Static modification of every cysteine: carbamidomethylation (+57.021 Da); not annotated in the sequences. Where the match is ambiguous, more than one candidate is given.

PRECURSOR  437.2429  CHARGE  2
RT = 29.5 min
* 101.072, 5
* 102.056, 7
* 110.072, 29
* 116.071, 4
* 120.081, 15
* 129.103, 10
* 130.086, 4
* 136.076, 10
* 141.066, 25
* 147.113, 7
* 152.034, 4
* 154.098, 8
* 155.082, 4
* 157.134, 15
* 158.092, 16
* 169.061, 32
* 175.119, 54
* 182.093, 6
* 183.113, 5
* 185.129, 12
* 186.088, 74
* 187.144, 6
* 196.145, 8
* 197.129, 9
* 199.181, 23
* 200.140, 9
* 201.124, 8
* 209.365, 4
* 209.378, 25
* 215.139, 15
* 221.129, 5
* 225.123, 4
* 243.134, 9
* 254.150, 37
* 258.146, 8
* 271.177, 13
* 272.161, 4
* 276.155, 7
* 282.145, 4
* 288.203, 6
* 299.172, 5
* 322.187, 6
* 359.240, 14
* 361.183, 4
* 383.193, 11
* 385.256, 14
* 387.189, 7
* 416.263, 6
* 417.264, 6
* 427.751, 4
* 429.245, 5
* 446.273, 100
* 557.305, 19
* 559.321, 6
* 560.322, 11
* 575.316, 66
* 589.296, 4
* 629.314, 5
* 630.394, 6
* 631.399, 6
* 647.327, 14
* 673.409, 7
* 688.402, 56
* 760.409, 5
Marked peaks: 175.119 [y1] | 288.203 [y2] | 359.240 [y3] | 446.273 [y4] | 575.316 [y5] | 688.402 [y6] | 186.088 [b2] | 299.172 [b3] | 429.245 [y4-NH3] | 557.305 [y5-H2O] | 169.061 [b2-NH3] | 282.145 [b3-NH3] | 158.092 [a2] | 271.177 [a3] | 157.134 [int AL-CO] | 185.129 [int AL] | 215.139 [int LE-CO] | 225.123 [int LE-H2O] | 243.134 [int LE] | 254.150 [int SAL-H2O] | 272.161 [int SAL] | 102.056 [imm E]
Best candidate: ANLESALR (confidence 99%)
Monoisotopic mass: 872.4716 Da
Error: -0.4 ppm
Bond coverage: 6 of 7
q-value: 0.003
Measured neutral mass: 872.471 Da
Stretches of unproven order: A1-N2

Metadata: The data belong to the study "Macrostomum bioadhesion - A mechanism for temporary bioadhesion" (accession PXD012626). This one is from Macrostomum lignano. Sample conditions: strain: DV1; material: tail tissue; extract: deglycosylated. Protein cleavage by trypsin. Tandem mass spectra were obtained on Q Exactive by means of HCD fragmentation.